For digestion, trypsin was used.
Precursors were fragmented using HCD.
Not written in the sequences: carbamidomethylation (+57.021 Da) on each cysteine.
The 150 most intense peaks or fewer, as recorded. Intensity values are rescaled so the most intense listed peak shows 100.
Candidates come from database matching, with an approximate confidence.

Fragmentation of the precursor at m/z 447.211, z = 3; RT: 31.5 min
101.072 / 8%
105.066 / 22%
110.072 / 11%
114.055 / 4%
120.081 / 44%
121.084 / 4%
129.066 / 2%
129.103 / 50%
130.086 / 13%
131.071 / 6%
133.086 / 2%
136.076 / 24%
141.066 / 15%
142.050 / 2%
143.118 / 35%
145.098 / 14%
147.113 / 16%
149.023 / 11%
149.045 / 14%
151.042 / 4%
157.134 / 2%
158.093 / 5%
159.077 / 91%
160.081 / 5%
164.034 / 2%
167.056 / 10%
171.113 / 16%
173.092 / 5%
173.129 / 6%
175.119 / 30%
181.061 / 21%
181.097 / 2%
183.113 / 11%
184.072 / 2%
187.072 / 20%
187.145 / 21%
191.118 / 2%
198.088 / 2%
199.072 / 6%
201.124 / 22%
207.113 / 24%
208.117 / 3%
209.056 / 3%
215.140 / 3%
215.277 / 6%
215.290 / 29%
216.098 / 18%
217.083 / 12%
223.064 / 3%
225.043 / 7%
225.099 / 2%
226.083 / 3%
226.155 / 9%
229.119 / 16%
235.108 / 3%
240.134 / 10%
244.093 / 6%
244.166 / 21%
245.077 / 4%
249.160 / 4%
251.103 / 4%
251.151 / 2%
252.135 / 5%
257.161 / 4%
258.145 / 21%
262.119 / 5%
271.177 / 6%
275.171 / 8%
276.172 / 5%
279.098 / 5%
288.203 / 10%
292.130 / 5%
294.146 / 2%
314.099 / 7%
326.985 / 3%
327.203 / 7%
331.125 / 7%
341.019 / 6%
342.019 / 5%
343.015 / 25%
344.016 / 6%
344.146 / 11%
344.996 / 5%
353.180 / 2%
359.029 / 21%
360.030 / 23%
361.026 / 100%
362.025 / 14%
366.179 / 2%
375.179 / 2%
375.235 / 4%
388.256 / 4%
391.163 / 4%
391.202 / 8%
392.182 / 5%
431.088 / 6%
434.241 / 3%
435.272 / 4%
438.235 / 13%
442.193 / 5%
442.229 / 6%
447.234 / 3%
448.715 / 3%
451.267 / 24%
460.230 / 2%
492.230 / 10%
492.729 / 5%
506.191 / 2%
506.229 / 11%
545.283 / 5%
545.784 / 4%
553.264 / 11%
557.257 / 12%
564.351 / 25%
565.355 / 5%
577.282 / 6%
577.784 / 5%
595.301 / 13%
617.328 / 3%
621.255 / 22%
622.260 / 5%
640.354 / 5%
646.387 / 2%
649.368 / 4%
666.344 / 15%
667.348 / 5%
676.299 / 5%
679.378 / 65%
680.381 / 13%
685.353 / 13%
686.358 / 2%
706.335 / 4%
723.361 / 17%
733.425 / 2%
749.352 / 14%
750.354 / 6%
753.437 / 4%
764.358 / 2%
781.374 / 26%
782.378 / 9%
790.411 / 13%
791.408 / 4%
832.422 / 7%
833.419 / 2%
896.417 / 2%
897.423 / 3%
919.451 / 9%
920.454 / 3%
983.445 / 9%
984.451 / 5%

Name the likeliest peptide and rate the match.
DAGLSFKDDM[+15.9949]PK
Match probability: 99%

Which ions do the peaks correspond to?
a(2) 159.08
y(1)-H2O 129.10
immonium F 120.08
y(5) 621.26
int. GLS 258.15
y(2) 244.17
b(2) 187.07
a(3) 216.10
y(1) 147.11
y(6) 749.35
y(6)-CH4SO 685.35
y(1)-NH3 130.09
y(5)-CH4SO 557.26
y(4) 506.23
y(8)++ 492.23
int. GLS-H2O 240.13
y(8)-CH4SO 919.45
y(8) 983.45
y(2)-H2O 226.16
y(3) 391.20
y(7)-CH4SO 832.42
y(3)-CH4SO 327.20
b(3) 244.09
y(4)-CH4SO 442.23
y(10)++ 577.28
y(6) isotope 750.35
a(2) isotope 160.08
y(10)-CH4SO++ 545.28
y(10)++ isotope 577.78
y(8)++ isotope 492.73
y(5) isotope 622.26
y(8) isotope 984.45
y(10)-CH4SO++ isotope 545.78
immonium F isotope 121.08
y(8)-CH4SO isotope 920.45
b(3)-H2O 226.08
y(6)++ 375.18
y(7)-CH4SO isotope 833.42
y(6)-CH4SO isotope 686.36
int. KDDM[+15.9949] 506.19
y(8)-CH4SO++ 460.23
y(7) 896.42

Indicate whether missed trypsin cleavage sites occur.
1 skipped, after K7.

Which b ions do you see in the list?
b2 and b3.

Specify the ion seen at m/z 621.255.
What appears at m/z 621.255 is y(5), namely the last 5 residues (DDMPK), charge 1+.

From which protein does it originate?
Pre-mRNA-splicing factor RBM22 (RBM22, Q9NW64, Homo sapiens), residues 98 to 109.